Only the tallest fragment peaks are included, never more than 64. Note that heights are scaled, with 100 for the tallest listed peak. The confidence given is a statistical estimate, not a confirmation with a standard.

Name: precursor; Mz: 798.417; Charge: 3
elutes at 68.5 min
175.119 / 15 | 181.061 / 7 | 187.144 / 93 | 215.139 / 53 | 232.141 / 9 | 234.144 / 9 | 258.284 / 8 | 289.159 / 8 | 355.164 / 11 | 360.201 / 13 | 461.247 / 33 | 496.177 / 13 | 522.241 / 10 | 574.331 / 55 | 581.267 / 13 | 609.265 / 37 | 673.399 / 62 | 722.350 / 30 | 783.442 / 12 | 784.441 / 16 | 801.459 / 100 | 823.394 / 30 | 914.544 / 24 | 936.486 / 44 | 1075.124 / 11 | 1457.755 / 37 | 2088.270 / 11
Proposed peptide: TLIEDNHIPEDTTIQVLTQGR (0.99)
Modified residues: none | Theoretical neutral mass: 2392.2234 Da | Explained intensity: 78% | Bond coverage: 11 of 20 | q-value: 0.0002 | Precursor neutral mass: 2392.229 Da
Peak labels:
175.119 → y1
232.141 → y2
360.201 → y3
461.247 → y4
574.331 → y5
673.399 → y6
801.459 → y7
914.544 → y8
1457.755 → y13
215.139 → b2
823.394 → b7
936.486 → b8
783.442 → y7-H2O
187.144 → a2
496.177 → internal EDNH

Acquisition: The protease used was trypsin. Tandem mass spectra were obtained on Q Exactive by means of HCD fragmentation.